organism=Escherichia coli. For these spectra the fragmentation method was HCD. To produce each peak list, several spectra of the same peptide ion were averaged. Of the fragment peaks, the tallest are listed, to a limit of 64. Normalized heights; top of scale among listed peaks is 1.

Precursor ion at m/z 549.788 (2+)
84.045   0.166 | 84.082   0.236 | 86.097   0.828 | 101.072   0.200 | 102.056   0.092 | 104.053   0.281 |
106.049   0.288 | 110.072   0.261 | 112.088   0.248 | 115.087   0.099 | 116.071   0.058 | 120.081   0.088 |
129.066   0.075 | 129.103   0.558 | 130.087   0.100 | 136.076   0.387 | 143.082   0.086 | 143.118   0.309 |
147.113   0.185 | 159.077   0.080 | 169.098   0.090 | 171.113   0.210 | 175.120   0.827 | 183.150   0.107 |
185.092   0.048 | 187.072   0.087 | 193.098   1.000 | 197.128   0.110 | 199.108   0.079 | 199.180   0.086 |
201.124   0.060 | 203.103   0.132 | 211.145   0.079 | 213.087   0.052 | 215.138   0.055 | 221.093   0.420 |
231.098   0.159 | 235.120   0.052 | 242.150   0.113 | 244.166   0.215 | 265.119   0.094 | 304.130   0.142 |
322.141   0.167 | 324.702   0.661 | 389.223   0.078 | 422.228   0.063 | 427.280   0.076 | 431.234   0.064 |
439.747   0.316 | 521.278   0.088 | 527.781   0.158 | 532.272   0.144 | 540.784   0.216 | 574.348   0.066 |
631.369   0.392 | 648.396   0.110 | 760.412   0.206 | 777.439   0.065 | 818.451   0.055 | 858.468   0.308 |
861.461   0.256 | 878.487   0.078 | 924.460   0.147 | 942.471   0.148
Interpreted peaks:
175.120	y1
648.396	y5
324.702	y5++
777.439	y6
389.223	y6++
878.487	y7
439.747	y7++
521.278	y8++
221.093	b2
322.141	b3
924.460	b8
427.280	y3-NH3
574.348	y4-NH3
631.369	y5-NH3
760.412	y6-NH3
861.461	y7-NH3
431.234	y7-NH3++
304.130	b3-H2O
193.098	a2
540.784	prec-H2O++
159.077	int EG-CO
187.072	int EG
203.103	int TE-CO
213.087	int TE-H2O
231.098	int TE
265.119	int YT
84.045	Imm-E-H2O
86.097	Imm-L/I
102.056	Imm-E
112.088	Imm-R-NH3
120.081	Imm-F
136.076	Imm-Y
Proposed peptides:
- GYTEGFLRR (confident, 99%)
Modifications: none
Monoisotopic mass: 1097.5618 Da
Matched intensity: 61%
Cleavages seen: 5 of 8
Species: Escherichia coli
Order not fixed by the main ion series: G5-R8